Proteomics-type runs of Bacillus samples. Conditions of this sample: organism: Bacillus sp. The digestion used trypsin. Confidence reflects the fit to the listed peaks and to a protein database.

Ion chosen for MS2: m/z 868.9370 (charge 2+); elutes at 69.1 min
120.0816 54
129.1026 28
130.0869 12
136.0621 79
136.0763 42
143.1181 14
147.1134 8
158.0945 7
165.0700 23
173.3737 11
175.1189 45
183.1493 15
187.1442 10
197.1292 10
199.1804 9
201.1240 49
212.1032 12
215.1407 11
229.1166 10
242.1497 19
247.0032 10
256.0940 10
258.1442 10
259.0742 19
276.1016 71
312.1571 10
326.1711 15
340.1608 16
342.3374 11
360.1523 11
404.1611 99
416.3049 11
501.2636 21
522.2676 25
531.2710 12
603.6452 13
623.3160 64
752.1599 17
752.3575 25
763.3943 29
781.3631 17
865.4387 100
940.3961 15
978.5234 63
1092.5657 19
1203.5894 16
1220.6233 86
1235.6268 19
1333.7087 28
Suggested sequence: M(+15.99)QQLQNIIETAFER (confident)
PTMs: oxidation on M1
Chemical formula: C74H121N21O25S
Monoisotopic mass: 1735.8563 Da
Explained intensity: 58%
Bonds covered: 10 of 13
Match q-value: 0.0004
Neutral mass: 1735.859 Da
Fragment ions:
- 175.1189: y1+
- 522.2676: y4+
- 623.3160: y5+
- 752.3575: y6+
- 865.4387: y7+
- 978.5234: y8+
- 1092.5657: y9+
- 1220.6233: y10+
- 1333.7087: y11+
- 276.1016: b2+
- 404.1611: b3+
- 158.0945: y1-NH3+
- 1203.5894: y10-NH3+
- 212.1032: b2-CH4SO+
- 259.0742: b2-NH3+
- 340.1608: b3-CH4SO+
- 242.1497: internal-QL
- 120.0816: F immonium